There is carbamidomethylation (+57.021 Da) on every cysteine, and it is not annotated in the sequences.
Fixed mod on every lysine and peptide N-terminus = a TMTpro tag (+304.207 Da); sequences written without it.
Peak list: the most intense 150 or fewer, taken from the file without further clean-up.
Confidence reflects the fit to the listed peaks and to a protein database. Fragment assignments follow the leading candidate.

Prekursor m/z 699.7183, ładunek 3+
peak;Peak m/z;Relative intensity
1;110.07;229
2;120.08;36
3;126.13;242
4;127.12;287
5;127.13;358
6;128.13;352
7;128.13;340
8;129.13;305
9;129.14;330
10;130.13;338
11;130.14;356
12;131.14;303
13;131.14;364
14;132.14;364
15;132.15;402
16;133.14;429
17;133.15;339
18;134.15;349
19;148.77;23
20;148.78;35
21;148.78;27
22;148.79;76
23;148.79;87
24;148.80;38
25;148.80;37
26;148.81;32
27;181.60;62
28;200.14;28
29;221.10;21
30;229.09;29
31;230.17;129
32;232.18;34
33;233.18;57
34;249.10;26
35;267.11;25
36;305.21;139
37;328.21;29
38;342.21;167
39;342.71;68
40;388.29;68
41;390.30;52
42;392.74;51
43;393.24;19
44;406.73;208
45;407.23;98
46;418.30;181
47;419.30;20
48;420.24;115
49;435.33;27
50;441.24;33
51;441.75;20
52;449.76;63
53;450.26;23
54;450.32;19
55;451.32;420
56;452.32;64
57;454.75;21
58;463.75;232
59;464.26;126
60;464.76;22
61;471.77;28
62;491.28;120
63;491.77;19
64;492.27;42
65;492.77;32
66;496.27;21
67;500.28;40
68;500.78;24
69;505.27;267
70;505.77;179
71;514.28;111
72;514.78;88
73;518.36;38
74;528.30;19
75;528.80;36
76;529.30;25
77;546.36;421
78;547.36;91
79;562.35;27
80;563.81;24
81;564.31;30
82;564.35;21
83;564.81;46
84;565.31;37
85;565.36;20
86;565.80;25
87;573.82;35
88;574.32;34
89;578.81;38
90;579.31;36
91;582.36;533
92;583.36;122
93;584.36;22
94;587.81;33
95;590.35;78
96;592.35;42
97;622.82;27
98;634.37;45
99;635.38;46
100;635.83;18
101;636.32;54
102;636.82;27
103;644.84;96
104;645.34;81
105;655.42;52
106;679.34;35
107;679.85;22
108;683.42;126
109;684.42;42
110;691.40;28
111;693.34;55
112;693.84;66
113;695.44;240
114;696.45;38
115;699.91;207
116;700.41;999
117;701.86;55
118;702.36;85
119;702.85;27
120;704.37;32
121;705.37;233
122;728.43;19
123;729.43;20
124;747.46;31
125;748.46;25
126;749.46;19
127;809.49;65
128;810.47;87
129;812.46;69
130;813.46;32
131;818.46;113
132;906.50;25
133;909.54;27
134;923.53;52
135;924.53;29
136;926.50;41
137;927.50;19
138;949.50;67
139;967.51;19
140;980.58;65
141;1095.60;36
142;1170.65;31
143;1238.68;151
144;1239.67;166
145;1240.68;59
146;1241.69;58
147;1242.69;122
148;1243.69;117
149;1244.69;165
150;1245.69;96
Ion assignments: 451.32 = y1 +K, 582.36 = y2 +M, 695.44 = y3 +I, 809.49 = y4 +N, 923.53 = y5 +N, 418.30 = b1 +L, 546.36 = b2 +Q, 683.42 = b3 +H, 342.21 = b3^2, 812.46 = b4 +E, 406.73 = b4^2, 926.50 = b5 +N, 463.75 = b5^2, 514.28 = b6^2 +T, 587.81 = b7^2 +F, 644.84 = b8^2 +N, 701.86 = b9^2 +N, 564.35 = y2-H2O, 906.50 = y5-NH3, 454.75 = b5-H2O^2, 505.27 = b6-H2O^2, 578.81 = b7-H2O^2, 635.83 = b8-H2O^2, 636.32 = b8-NH3^2, 693.34 = b9-NH3^2, 390.30 = a1, 518.36 = a2, 655.42 = a3, 229.09 = internal-NN, 249.10 = internal-HE-H2O, 267.11 = internal-HE, 110.07 = imm(H), 120.08 = imm(F), 305.21 = tag ion, 126.13 = tag reporter, 127.12 = tag reporter, 127.13 = tag reporter, 128.13 = tag reporter, 128.13 = tag reporter, 129.13 = tag reporter, 129.14 = tag reporter, 130.13 = tag reporter, 130.14 = tag reporter, 131.14 = tag reporter, 131.14 = tag reporter, 132.14 = tag reporter, 132.15 = tag reporter, 133.14 = tag reporter, 133.15 = tag reporter, 134.15 = tag reporter, 342.71 = b3^2 M+1, 407.23 = b4^2 M+1, 419.30 = b1 M+1, 452.32 = y1 M+1, 464.26 = b5^2 M+1, 464.76 = b5^2 M+2, 505.77 = b6-H2O^2 M+1, 514.78 = b6^2 M+1, 547.36 = b2 M+1, 579.31 = b7-H2O^2 M+1, 583.36 = y2 M+1, 584.36 = y2 M+2, 636.82 = b8-NH3^2 M+1, 645.34 = b8^2 M+1, 684.42 = b3 M+1, 693.84 = b9-NH3^2 M+1, 696.45 = y3 M+1, 702.36 = b9^2 M+1, 702.85 = b9^2 M+2, 813.46 = b4 M+1, 924.53 = y5 M+1, 927.50 = b5 M+1
Rank 1: LQHENTFNNIMK, probability 99%
PTMs: only the fixed ones; Elemental formula: C80[13C]14H151N21[15N]4O26S; Precursor error: -0.2 ppm; Backbone bonds with an ion: 11 of 11; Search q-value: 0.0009; Source protein: Acetyl-coenzyme A thioesterase (Acot12, Q9DBK0); Location: 149-160; Residues whose order the peaks leave open: none
Likely co-fragmented peptide: DAVDLMK/2 at m/z 700.41, with 491.28 = b2, 590.35 = b3, 705.37 = b4, 810.47 = y4, 818.46 = b5, 909.54 = y5, 949.50 = b6, 980.58 = y6

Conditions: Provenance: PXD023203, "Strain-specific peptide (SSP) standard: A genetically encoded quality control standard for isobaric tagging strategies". Biological source: Mus musculus. The sample: material: liver; mixed channels: liver from 8 mouse strains (129S1/SvImJ, A/J, C57BL/6J, CAST/EiJ, NOD/ShiLtJ, NZO/HlLtJ, PWK/PhJ, WSB/EiJ). Proteins were digested with trypsin. The mass spectrometer used was Orbitrap Eclipse, with HCD as the fragmentation method.